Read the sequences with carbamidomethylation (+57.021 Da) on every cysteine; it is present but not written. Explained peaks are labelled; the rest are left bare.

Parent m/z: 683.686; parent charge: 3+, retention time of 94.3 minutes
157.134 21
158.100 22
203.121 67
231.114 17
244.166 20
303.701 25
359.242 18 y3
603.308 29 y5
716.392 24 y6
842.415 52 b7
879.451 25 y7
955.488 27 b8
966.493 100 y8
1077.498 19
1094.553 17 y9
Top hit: LM[+15.9949]RPEAQIQSYIEDALR (prob. 90%)
Mods: oxidation on M2
Chemical formula: C88H145N25O29S
Cleavages seen: 7 of 16
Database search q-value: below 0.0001
From protein: SPFH domain-containing protein (IGS65_006640, A0AAX1K0Y4)
Protein's organism: Streptococcus mutans
Observed mass: 2048.036 Da

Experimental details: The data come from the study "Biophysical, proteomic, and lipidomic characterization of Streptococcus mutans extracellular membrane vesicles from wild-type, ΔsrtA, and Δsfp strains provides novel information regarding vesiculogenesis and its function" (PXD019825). In terms of species, the sample is from Streptococcus mutans serotype C. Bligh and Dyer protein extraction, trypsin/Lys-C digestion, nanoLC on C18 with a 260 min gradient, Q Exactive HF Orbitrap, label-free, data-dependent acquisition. Recorded for this sample: material: cytoplasmic membrane; medium: Terleckyj defined medium; genotype: srtA deletion. Digestion of the proteins employed trypsin. Spectra were acquired on Q Exactive HF.